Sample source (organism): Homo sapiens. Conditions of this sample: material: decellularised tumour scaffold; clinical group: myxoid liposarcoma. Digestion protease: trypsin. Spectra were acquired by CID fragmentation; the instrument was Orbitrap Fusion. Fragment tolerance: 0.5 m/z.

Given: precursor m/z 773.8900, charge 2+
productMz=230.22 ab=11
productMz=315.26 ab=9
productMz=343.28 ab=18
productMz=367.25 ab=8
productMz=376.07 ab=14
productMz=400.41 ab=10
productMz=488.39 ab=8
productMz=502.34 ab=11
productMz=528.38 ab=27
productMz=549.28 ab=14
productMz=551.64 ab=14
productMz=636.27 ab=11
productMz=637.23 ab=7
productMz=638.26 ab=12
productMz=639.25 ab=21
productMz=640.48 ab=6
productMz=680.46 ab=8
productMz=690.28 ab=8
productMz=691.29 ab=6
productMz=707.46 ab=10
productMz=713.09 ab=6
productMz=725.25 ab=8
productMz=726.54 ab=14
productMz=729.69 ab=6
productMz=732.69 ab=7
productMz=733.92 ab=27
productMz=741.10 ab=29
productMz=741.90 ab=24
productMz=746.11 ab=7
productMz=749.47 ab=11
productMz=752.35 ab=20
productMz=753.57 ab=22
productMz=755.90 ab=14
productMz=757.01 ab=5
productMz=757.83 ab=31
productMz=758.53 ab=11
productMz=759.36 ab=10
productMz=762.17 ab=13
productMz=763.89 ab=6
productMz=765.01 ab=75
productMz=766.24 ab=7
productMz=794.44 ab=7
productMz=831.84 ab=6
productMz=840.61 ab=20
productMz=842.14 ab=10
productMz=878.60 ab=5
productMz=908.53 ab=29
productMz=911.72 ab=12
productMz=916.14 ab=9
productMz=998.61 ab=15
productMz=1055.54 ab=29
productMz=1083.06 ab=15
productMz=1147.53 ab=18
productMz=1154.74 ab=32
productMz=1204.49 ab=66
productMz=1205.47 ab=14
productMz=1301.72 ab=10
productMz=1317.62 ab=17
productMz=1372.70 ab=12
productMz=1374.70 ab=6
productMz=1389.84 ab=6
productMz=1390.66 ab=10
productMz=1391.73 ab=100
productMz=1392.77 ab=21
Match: [TMT6plex]-LGC[Methylthio]SASNFVFAR (confidence 99%)
Modified residues: a TMT 6/10/11-plex tag on the N-terminus and methylthio (MMTS) blocking on C3; Precursor mass error: +1.3 ppm; Cleavages seen: 11 of 11; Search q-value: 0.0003; Source protein: Insulin-like growth factor 1 receptor (IGF1R, P08069); Protein positions: 813-824; Observed mass: 1545.765 Da; Residues the ladder does not order: none
Matched peaks:
- y5+, 639.25
- y6+, 753.57
- y7+, 840.61
- y8+, 911.72
- y9+, 998.61
- y10+, 1147.53
- y11+, 1204.49
- b1+, 343.28
- b2+, 400.41
- b3+, 549.28
- b4+, 636.27
- b5+, 707.46
- b6+, 794.44
- b7+, 908.53
- b8+, 1055.54
- b9+, 1154.74
- b10+, 1301.72
- b11+, 1372.70
- a1+, 315.26
- precursor-H2O++, 765.01
- y11+ 13C, 1205.47